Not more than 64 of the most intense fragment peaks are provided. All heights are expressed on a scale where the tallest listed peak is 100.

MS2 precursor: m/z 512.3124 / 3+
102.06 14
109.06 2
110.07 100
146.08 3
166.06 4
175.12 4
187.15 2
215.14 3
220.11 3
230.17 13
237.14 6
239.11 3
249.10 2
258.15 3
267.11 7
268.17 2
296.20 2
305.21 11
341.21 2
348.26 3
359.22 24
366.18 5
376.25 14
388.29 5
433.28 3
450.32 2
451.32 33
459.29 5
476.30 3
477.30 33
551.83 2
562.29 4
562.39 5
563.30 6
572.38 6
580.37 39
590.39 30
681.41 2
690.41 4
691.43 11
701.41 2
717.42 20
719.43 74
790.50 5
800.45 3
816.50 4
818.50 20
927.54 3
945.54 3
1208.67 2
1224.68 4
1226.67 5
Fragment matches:
451.32: y1
580.37: y2
717.42: y3
359.22: y3^2
816.50: y4
945.54: y5
376.25: b1
477.30: b2
590.39: b3
719.43: b4
818.50: b5
459.29: b2-H2O
572.38: b3-H2O
701.41: b4-H2O
348.26: a1
562.39: a3
691.43: a4
790.50: a5
187.15: int TI-CO
215.14: int TI
237.14: int VH
239.11: int HE-CO
249.10: int HE-H2O
267.11: int HE
366.18: int EVH
102.06: immonium E
110.07: immonium H
305.21: intact tag
Peptide call: (+304.21)-ATIEVHEK(+304.21) [99%]
Mods: a TMTpro tag on the N-terminus and a TMTpro tag on K8 | Calculated mass: 1533.9012 Da | Share of listed intensity explained: 85% | From protein: Neural cell adhesion molecule L1-like protein (Chl1, P70232) | Residues: 286-293 | Protein's organism: Mus musculus | Neutral mass: 1533.915 Da

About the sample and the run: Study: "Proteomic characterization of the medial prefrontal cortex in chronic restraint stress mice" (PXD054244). Sample origin: Mus musculus. Medial prefrontal cortex lysed in SDS buffer with protease inhibitors, reduced with DTT, alkylated with iodoacetamide, acetone precipitated, digested, TMT labelled; LC-MS/MS on Orbitrap Fusion Lumos. The sample: material: medial prefrontal cortex. The peptides result from digestion with trypsin. Spectrometer: Orbitrap Fusion Lumos.